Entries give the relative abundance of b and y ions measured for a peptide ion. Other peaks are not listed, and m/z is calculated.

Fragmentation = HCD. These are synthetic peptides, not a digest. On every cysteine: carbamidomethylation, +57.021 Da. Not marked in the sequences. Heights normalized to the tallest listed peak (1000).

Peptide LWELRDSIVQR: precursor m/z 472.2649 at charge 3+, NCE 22
mass=558.312, height=1000 = y9++
mass=651.352, height=490 = y10++
mass=300.171, height=140 = b2
mass=493.791, height=130 = y8++
mass=402.246, height=50 = y3
mass=429.213, height=20 = b3
mass=437.249, height=20 = y7++
mass=303.178, height=10 = y2
mass=450.732, height=10 = b7++

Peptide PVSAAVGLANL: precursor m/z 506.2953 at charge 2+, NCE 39
mass=426.235, height=1000 = b5
mass=582.325, height=630 = b7
mass=284.160, height=510 = b3
mass=197.128, height=450 = b2
mass=355.198, height=450 = b4
mass=132.102, height=360 = y1
mass=246.145, height=350 = y2
mass=525.303, height=200 = b6
mass=695.409, height=90 = b8
mass=317.182, height=50 = y3
mass=766.446, height=30 = b9

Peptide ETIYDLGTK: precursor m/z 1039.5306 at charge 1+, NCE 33
mass=418.266, height=1000 = y4
mass=305.182, height=650 = y3
mass=533.293, height=490 = y5
mass=696.356, height=490 = y6
mass=622.272, height=290 = b5
mass=344.182, height=240 = b3
mass=231.098, height=220 = b2
mass=248.160, height=160 = y2
mass=809.440, height=140 = y7
mass=147.113, height=130 = y1
mass=507.245, height=70 = b4
mass=910.488, height=60 = y8
mass=735.356, height=40 = b6
mass=792.377, height=40 = b7
mass=893.425, height=20 = b8

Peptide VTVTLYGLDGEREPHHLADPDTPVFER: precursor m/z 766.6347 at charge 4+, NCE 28
mass=960.479, height=1000 = y8
mass=922.116, height=946 = y24+++
mass=955.138, height=946 = y25+++
mass=850.738, height=786 = y22+++
mass=201.123, height=768 = b2
mass=888.433, height=482 = y23+++
mass=796.384, height=464 = y21+++
mass=647.351, height=357 = y5
mass=748.399, height=357 = y6
mass=988.821, height=322 = y26+++
mass=698.846, height=303 = y12++
mass=902.952, height=286 = b16++
mass=1146.543, height=250 = y10
mass=324.179, height=214 = y5++
mass=815.902, height=179 = y14++
mass=1075.505, height=161 = y9
mass=1259.627, height=161 = y11
mass=1052.526, height=143 = b19++
mass=175.119, height=125 = y1
mass=1051.506, height=125 = y18++
mass=401.239, height=107 = b4
mass=451.230, height=107 = y3
mass=701.340, height=107 = y18+++
mass=1109.020, height=107 = y19++
mass=702.020, height=89 = b19+++
mass=550.298, height=71 = y4
mass=958.474, height=71 = y16++
mass=1194.072, height=71 = y21++
mass=480.743, height=54 = y8++
mass=514.324, height=54 = b5
mass=544.271, height=54 = y14+++
mass=734.371, height=54 = b20+++
mass=1275.604, height=54 = y22++
mass=226.119, height=36 = y3++
mass=374.703, height=36 = y6++
mass=863.426, height=36 = y7
mass=995.013, height=36 = b18++
mass=1101.053, height=36 = b20++
mass=1158.566, height=36 = b21++
mass=1165.562, height=36 = y20++
mass=1396.686, height=36 = y12
mass=300.192, height=18 = b3
mass=739.682, height=18 = y19+++
mass=1209.090, height=18 = b22++

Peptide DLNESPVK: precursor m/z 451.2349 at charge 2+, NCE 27
mass=673.352, height=1000 = y6
mass=229.118, height=190 = b2
mass=430.266, height=190 = y4
mass=343.234, height=170 = y3
mass=559.309, height=170 = y5
mass=147.113, height=90 = y1
mass=343.161, height=30 = b3
mass=246.181, height=20 = y2
mass=337.179, height=20 = y6++
mass=393.721, height=20 = y7++
mass=472.204, height=10 = b4

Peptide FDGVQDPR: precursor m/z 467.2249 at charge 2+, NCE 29
mass=272.172, height=1000 = y2
mass=671.347, height=300 = y6
mass=786.374, height=170 = y7
mass=320.124, height=150 = b3
mass=515.257, height=150 = y4
mass=263.103, height=140 = b2
mass=175.119, height=40 = y1
mass=419.193, height=30 = b4
mass=614.326, height=30 = y5
mass=662.278, height=20 = b6
mass=387.199, height=10 = y3

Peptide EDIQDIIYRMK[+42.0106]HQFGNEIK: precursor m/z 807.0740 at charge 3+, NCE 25
mass=1031.531, height=1000 = y16++
mass=967.501, height=900 = y15++
mass=853.446, height=760 = y13++
mass=909.988, height=590 = y14++
mass=796.904, height=480 = y12++
mass=1080.513, height=450 = b17++
mass=245.077, height=400 = b2
mass=260.197, height=300 = y2
mass=1137.055, height=200 = b18++
mass=715.372, height=180 = y11++
mass=147.113, height=170 = y1
mass=972.490, height=170 = y8
mass=358.161, height=160 = b3
mass=1088.073, height=160 = y17++
mass=601.246, height=150 = b5
mass=707.372, height=150 = y6
mass=486.749, height=120 = y8++
mass=714.330, height=110 = b6
mass=792.896, height=110 = b12++
mass=835.431, height=110 = y7
mass=958.970, height=110 = b15++
mass=856.925, height=80 = b13++
mass=486.219, height=60 = b4
mass=1146.579, height=60 = b9
mass=560.304, height=50 = y5
mass=724.366, height=30 = b11++
mass=827.415, height=30 = b7
mass=1145.586, height=30 = y18++
mass=1447.725, height=30 = b11
mass=571.801, height=20 = y9++

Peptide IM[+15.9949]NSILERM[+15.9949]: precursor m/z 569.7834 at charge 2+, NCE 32
mass=878.440, height=1000 = y7
mass=564.281, height=541 = y4
mass=166.053, height=367 = y1
mass=261.127, height=367 = b2
mass=677.365, height=326 = y5
mass=764.397, height=316 = y6
mass=451.197, height=235 = y3
mass=1025.475, height=143 = y8
mass=322.154, height=133 = y2
mass=513.241, height=133 = y8++
mass=462.202, height=122 = b4
mass=375.170, height=82 = b3
mass=973.514, height=61 = b8

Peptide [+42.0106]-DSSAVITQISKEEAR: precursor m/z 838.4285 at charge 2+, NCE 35
mass=403.146, height=1000 = b4
mass=1061.559, height=790 = y9
mass=1174.643, height=580 = y10
mass=502.214, height=500 = b5
mass=719.368, height=360 = y6
mass=832.452, height=270 = y7
mass=246.156, height=250 = y2
mass=960.511, height=220 = y8
mass=332.109, height=200 = b3
mass=1273.711, height=200 = y11
mass=531.283, height=130 = y9++
mass=587.825, height=110 = y10++
mass=175.119, height=100 = y1
mass=375.199, height=100 = y3
mass=504.241, height=90 = y4
mass=245.077, height=80 = b2
mass=615.298, height=80 = b6
mass=632.336, height=70 = y5
mass=637.359, height=60 = y11++
mass=1044.521, height=60 = b10
mass=1344.748, height=60 = y12
mass=672.878, height=30 = y12++
mass=716.346, height=30 = b7
mass=759.910, height=30 = y14++
mass=480.759, height=20 = y8++
mass=1431.780, height=20 = y13
mass=416.730, height=10 = y7++

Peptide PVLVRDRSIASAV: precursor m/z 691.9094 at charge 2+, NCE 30
mass=703.410, height=1000 = y7
mass=680.409, height=810 = b6
mass=197.128, height=410 = b2
mass=633.370, height=380 = b12++
mass=189.123, height=250 = y2
mass=597.851, height=230 = b11++
mass=310.213, height=190 = b3
mass=818.437, height=170 = y8
mass=418.759, height=160 = b7++
mass=518.817, height=150 = b9++
mass=462.275, height=140 = b8++
mass=537.307, height=130 = y10++
mass=554.335, height=130 = b10++
mass=593.849, height=130 = y11++
mass=643.383, height=120 = y12++
mass=276.155, height=100 = y3
mass=565.382, height=100 = b5
mass=118.086, height=80 = y1